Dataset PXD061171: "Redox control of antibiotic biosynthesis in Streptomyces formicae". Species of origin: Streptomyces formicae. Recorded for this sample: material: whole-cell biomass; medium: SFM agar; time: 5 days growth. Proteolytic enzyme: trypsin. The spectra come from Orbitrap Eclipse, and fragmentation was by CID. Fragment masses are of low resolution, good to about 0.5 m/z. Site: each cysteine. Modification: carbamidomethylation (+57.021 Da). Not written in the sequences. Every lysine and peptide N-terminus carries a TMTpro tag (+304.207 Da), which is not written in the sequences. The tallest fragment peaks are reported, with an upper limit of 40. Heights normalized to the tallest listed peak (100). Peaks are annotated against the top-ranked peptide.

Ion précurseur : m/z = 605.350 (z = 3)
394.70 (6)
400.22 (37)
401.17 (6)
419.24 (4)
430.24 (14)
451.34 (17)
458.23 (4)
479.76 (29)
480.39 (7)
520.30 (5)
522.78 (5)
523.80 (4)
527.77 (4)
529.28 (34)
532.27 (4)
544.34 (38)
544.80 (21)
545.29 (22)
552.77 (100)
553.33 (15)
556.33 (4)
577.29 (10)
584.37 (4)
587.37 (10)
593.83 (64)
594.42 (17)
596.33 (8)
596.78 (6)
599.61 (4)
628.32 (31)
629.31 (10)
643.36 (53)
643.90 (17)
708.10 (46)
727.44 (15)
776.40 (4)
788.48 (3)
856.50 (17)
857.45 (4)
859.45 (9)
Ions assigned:
  400.22 y4
  529.28 y5
  628.32 y6
  727.44 y7
  856.50 y8
  788.48 b5
  859.45 b6
  430.24 b6++
  479.76 b7++
  544.34 b8++
  593.83 b9++
  643.36 b10++
  708.10 b11++
  401.17 y4 iso1
  629.31 y6 iso1
  857.45 y8 iso1
Rank 1: ALELGAVEVVEPGAR [99%]
Calculated mass: 1813.0270 Da | Source protein: Putative dehydrogenase (KY5_5404, A0A291QFN7) | Measured neutral mass: 1813.028 Da